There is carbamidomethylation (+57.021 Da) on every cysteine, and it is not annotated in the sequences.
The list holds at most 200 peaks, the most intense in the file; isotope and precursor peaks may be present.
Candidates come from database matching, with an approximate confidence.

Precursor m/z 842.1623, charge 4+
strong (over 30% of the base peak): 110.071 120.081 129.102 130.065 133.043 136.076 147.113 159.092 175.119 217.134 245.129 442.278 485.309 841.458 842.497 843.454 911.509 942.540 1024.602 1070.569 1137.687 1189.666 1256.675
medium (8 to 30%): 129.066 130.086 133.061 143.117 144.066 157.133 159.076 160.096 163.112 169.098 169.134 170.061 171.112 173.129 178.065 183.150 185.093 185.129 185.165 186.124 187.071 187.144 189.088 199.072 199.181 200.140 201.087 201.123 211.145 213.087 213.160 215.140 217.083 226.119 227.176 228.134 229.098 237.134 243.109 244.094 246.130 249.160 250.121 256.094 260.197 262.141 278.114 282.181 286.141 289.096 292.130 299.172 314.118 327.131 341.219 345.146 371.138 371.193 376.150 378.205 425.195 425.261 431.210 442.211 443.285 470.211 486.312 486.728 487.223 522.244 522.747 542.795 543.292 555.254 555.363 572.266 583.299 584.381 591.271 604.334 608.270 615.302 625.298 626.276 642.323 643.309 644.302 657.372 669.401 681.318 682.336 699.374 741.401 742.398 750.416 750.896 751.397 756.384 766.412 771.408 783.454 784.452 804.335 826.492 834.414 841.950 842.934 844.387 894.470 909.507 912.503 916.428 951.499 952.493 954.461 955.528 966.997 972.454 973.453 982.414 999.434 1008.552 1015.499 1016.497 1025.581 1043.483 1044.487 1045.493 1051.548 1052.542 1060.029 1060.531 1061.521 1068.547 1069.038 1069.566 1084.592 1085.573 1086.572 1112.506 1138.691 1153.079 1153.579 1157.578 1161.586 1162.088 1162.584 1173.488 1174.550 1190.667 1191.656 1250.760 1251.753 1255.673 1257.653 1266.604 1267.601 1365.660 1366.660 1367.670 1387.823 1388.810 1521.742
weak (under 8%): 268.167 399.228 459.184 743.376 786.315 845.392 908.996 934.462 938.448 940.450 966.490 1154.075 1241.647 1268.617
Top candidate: DTGANLAICQWGFDDEANHLLLQNNLPAVR
Confidence in the match: very high, 99%
Modified residues: only the fixed ones | Formula: C146H225N43O47S | Monoisotopic mass: 3364.6259 Da | Intensity explained: 31% | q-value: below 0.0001 | Protein match: T-complex protein 1 subunit epsilon (CCT5, G1TMS5) | Measured neutral mass: 3364.620 Da | Order taken from the database: D1-T2, G3-A4, G12-F13, D15-N18, P27-V29
What each peak is: 159.092 immonium W, 120.081 immonium F, 442.278 y4, 110.071 immonium H, 175.119 y1, 911.509 y8, 1137.687 y10, 1024.602 y9, 133.043 immonium C(cam), 643.309 b7, 1044.487 b10, 783.454 y7, 572.266 b6, 1068.547 y19++, 1250.760 y11, 443.285 y4 M+1, 626.276 b7-NH3, 1138.691 y10 M+1, 669.401 y6, 256.094 b3-H2O, 555.363 y5, 916.428 b9, 1162.088 y20++ M+1, 1060.531 y19-NH3++ M+1, 756.384 b8, 217.083 b2, 189.088 a2, 966.997 y17++ M+1, 784.452 y7 M+1, 1153.579 y20-NH3++ M+1, 625.298 b7-H2O, 894.470 y8-NH3, 1387.823 y12, 766.412 y7-NH3, 199.072 b2-H2O, 243.109 GAN internal, 1045.493 b10 M+1, 299.172 ANL internal, 1060.029 y19-NH3++, 1162.584 y20++ M+2, 160.096 immonium W M+1, 345.146 b4, 1161.586 y20++, 327.131 b4-H2O, 282.181 LPA internal, 1153.079 y20-NH3++, 268.167 PAV internal, 966.490 y17++, 459.184 b5, 908.996 y16++, 1154.075 y20-NH3++ M+2
Apparently also in the isolation window: VHTVEDYQAIVDAEWNILYDK/3 at m/z 841.08, with 147.113 y1, 237.134 b2, 262.141 y2, 681.318 b6, 844.387 b7, 951.499 y7, 1043.483 b9, 1266.604 y10

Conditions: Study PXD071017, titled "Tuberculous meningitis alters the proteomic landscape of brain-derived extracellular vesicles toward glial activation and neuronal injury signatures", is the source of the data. Source species: Oryctolagus cuniculus. Brain tissue EVs isolated by differential centrifugation and size exclusion chromatography; SDS solubilization, trypsin/LysC digestion, C18 desalting; nanoLC-MS/MS on Orbitrap Exploris 240, 110 min gradient, label-free. Experimental condition: material: brain-derived extracellular vesicles. Protease used: trypsin. Source instrument: Orbitrap Exploris 240.